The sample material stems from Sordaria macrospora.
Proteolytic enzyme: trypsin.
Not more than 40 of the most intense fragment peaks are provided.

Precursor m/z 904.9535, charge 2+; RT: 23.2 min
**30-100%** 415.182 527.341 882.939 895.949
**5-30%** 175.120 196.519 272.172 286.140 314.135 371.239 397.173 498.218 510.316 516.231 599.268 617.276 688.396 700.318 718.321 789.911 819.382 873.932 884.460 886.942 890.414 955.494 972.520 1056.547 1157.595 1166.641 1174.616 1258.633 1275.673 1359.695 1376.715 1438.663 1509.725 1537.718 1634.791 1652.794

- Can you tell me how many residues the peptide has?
  The peptide has 17 residues.

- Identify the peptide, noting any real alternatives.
  [Acetyl]-STTTTTTTATTGDRVPR (99%)

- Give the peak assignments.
  175.120 is y1+ | 272.172 is y2+ | 314.135 is b3-H2O+ | 371.239 is y3+ | 415.182 is b4-H2O+ | 510.316 is y4-NH3+ | 516.231 is b5-H2O+ | 527.341 is y4+ | 617.276 is b6-H2O+ | 718.321 is b7-H2O+ | 789.911 is y15++ | 819.382 is b8-H2O+ | 884.460 is y8-NH3+ | 890.414 is b9-H2O+ | 895.949 is p-H2O++ | 955.494 is y9-NH3+ | 972.520 is y9+ | 1056.547 is y10-NH3+ | 1157.595 is y11-NH3+ | 1174.616 is y11+ | 1258.633 is y12-NH3+ | 1275.673 is y12+ | 1359.695 is y13-NH3+ | 1376.715 is y13+ | 1438.663 is b14+ | 1537.718 is b15+ | 1634.791 is b16+

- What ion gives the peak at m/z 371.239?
  The signal at m/z 371.239 corresponds to y3+, namely the last 3 residues (VPR), charge 1+.

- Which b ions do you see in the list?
  b14, b15 and b16.

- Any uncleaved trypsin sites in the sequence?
  1, on the C-terminal side of R14.

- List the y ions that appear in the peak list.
  y1, y2, y3, y4, y9, y11, y12, y13 and y15.